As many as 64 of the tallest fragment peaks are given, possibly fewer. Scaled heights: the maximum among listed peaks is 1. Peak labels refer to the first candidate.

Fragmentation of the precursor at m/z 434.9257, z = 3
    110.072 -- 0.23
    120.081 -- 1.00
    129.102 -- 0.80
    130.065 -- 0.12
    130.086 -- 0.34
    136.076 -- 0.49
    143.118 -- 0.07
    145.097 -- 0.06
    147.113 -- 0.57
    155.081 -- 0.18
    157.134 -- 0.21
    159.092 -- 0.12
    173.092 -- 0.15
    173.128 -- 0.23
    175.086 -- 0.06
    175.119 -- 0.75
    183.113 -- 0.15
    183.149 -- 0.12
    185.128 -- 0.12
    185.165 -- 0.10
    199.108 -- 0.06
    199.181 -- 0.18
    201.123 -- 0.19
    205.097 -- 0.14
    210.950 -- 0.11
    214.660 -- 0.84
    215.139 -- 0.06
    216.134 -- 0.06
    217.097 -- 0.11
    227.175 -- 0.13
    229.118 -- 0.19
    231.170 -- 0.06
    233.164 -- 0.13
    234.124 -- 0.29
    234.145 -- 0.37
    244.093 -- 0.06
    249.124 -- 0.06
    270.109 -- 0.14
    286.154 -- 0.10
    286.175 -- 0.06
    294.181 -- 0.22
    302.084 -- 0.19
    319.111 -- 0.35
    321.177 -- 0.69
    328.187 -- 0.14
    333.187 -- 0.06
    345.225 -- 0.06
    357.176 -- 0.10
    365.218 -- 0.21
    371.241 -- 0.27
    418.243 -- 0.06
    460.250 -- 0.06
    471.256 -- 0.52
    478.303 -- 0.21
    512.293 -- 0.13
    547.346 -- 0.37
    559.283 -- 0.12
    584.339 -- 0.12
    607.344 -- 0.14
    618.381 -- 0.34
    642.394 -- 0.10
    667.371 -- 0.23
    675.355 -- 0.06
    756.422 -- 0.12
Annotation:
* 129.102 = y1-H2O
* 130.086 = y1-NH3
* 147.113 = y1
* 216.134 = y2-H2O
* 234.145 = y2
* 286.175 = int LTA
* 321.177 = y3
* 357.176 = int QDL
* 471.256 = b4
* 547.346 = y5
* 584.339 = b5
* 618.381 = y6
* 667.371 = b6-H2O
* 756.422 = b7
Top candidate: KVQDLTALLSSK (confident, 99%)
Modified residues: none | Molecular formula: C57H103N15O19 | Mass error: -0.1 ppm | Protein match: Caspase recruitment domain-containing protein 9 (CARD9, Q9H257) | Taxon: Homo sapiens | Precursor neutral mass: 1301.755 Da

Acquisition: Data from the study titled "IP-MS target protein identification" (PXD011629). enzyme=trypsin. Peptides were fragmented with HCD.